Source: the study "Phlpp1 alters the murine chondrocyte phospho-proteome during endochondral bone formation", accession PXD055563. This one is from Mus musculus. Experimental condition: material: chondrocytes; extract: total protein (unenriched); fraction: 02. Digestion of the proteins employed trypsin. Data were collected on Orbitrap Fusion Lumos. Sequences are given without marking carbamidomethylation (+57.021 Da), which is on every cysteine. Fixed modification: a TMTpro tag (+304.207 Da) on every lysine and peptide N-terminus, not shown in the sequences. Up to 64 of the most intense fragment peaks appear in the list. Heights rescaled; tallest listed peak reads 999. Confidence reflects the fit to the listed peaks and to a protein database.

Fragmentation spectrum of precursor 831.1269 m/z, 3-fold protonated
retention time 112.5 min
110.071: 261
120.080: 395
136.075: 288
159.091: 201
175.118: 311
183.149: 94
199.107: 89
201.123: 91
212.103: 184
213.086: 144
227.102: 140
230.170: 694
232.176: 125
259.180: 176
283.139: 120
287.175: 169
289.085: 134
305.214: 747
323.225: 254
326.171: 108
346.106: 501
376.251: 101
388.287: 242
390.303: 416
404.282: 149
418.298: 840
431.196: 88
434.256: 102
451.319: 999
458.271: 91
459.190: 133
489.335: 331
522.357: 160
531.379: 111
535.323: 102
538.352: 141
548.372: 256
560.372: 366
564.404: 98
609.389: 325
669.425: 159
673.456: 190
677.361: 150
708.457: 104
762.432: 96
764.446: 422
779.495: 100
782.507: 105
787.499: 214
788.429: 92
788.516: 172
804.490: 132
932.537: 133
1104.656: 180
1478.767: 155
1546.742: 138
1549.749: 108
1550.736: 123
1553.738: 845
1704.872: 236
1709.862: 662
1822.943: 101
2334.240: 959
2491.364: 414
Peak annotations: 120.080 Imm-F, 305.214 whole tag, 390.303 a(1)+, 418.298 b(1)+, 451.319 y(1)+, 489.335 b(2)+, 522.357 y(2)+, 560.372 b(3)+, 669.425 y(3)+, 673.456 b(4)+, 782.507 y(4)+, 787.499 b(5)+, 1478.767 y(11)+, 1704.872 y(13)+, 1709.862 b(14)+, 1822.943 b(15)+, 2491.364 precursor+
ID: LAALNPESNTSGLDIFAK with a sodium ion in place of a proton (+21.982 Da) (unlocalised)
Probability correct: 90%
Source protein: Chloride intracellular channel protein 1 (Clic1, Q9Z1Q5)
Position in protein: 96-113
Species: Mus musculus